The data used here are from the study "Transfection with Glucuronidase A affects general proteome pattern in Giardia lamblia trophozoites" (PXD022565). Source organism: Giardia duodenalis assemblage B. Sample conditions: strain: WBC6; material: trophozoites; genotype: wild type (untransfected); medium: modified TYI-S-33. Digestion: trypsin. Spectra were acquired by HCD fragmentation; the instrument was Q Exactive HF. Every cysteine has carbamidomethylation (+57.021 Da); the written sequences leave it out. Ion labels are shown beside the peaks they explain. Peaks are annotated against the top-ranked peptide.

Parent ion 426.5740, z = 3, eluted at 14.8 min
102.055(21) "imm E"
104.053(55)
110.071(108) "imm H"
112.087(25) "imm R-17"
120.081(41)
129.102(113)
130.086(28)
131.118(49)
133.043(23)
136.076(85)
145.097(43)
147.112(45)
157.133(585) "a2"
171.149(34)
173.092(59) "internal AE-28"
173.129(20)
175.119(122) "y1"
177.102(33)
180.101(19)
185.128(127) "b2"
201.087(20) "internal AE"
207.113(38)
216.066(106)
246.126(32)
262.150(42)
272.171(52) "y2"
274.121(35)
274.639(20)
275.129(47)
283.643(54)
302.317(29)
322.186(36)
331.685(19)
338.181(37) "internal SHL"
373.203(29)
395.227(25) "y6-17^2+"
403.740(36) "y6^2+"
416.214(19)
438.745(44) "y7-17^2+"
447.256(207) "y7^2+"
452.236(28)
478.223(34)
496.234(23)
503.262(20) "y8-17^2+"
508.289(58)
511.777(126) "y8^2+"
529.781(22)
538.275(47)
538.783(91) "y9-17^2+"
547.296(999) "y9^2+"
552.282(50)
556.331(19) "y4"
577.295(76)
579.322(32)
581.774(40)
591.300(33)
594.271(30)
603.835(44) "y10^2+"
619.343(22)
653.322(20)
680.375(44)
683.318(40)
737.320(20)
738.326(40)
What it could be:
1) AIAESHLQRPR - 99%
Mods: none; Theoretical neutral mass: 1276.7000 Da; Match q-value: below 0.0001; Measured neutral mass: 1276.700 Da; Residues the ladder does not order: H6-L7, Q8-R9